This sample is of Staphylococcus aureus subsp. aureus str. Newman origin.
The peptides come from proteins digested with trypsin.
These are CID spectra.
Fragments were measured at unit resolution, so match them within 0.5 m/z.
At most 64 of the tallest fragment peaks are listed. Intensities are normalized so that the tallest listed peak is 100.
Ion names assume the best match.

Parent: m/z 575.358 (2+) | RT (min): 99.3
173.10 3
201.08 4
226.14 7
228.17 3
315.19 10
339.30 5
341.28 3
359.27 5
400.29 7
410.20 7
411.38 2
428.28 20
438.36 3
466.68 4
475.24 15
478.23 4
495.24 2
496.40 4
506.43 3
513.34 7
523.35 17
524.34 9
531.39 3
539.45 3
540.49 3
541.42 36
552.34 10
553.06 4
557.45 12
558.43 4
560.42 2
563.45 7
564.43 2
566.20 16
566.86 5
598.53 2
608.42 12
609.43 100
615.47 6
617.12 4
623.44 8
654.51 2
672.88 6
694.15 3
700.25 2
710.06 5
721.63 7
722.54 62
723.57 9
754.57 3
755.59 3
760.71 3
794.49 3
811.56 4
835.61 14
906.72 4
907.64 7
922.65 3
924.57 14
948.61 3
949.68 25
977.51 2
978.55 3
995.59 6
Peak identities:
* 173.10 = a2
* 201.08 = b2
* 226.14 = y2
* 315.19 = b3
* 339.30 = y3
* 400.29 = a4
* 410.20 = b4-H2O
* 428.28 = b4
* 438.36 = y4
* 475.24 = y9++
* 513.34 = a5
* 523.35 = b5-H2O
* 541.42 = b5
* 552.34 = y5
* 566.20 = prec-H2O++
* 598.53 = b6
* 609.43 = y6
* 722.54 = y7
* 723.57 = y7 13C
* 794.49 = b8-NH3
* 811.56 = b8
* 835.61 = y8
* 907.64 = b9-NH3
* 924.57 = b9
* 949.68 = y9
* 977.51 = b10-H2O
* 978.55 = b10-NH3
* 995.59 = b10
First choice: SLNLLGNVLAK[+8.0142]
Confidence in the match: near certain
Elemental formula: C45[13C]6H92N12[15N]2O15
Calculated mass: 1148.7009 Da
Bond coverage: 9 of 10
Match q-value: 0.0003
Organism: Staphylococcus aureus
Precursor neutral mass: 1148.701 Da